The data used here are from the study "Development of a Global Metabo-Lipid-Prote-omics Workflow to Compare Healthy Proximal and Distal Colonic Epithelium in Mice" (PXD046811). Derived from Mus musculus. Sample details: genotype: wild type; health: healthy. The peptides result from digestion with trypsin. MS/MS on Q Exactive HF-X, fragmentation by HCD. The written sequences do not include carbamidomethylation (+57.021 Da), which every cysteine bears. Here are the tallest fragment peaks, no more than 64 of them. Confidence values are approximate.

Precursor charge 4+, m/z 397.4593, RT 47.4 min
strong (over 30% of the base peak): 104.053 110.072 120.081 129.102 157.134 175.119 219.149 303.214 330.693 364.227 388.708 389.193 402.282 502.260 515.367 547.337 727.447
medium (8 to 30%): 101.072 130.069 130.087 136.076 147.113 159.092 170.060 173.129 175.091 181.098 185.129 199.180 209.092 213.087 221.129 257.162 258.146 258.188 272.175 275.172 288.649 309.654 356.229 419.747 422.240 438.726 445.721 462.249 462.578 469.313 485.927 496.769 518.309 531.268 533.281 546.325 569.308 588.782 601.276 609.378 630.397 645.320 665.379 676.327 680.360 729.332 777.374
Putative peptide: MASGHTFQPDLVKR
Est. probability: 99%
Runners-up: none found
Modifications: none | Chemical formula: C69H111N21O20S | Theoretical neutral mass: 1585.8035 Da | Mass error: +2.9 ppm | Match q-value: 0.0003 | Measured neutral mass: 1585.808 Da
Peak assignments: 120.081 -> imm. F | 104.053 -> imm. M | 727.447 -> y6 | 303.214 -> y2 | 175.119 -> y1 | 364.227 -> y6(2+) | 515.367 -> y4 | 402.282 -> y3 | 110.072 -> imm. H | 175.091 -> a2 | 258.188 -> y4(2+) | 630.397 -> y5 | 101.072 -> imm. Q | 485.927 -> y13(3+) | 419.747 -> y7-17(2+) | 462.249 -> y12(3+)